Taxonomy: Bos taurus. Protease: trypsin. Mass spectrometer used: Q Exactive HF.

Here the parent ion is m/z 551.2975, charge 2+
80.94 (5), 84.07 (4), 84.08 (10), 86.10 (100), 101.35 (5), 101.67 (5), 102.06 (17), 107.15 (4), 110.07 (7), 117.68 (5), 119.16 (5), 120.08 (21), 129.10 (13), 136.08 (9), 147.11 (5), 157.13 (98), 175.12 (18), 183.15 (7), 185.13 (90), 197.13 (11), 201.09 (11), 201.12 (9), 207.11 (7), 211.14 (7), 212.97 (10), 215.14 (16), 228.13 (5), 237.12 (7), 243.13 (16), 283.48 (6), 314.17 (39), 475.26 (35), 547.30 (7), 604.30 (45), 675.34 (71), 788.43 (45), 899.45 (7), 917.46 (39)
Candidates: {"ALELAESNVR": "99%"}
Precursor error: -1.9 ppm; Share of listed intensity explained: 79%; Cleavages seen: 6 of 9; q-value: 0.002; Protein match: Dehydrogenase/reductase SDR family member 4 (DHRS4, Q8SPU8); Protein positions: 198-207; Peptide ends: one end was not made by the enzyme
Annotated peaks: Imm-L/I 86.10 | a2+ 157.13 | b2+ 185.13 | y6+ 675.34 | y7+ 788.43 | y5+ 604.30 | y8+ 917.46 | b3+ 314.17 | y4+ 475.26 | y1+ 175.12 | Imm-E 102.06 | internal-LE 243.13 | internal-LE-CO 215.14 | internal-AE 201.09 | y8-H2O+ 899.45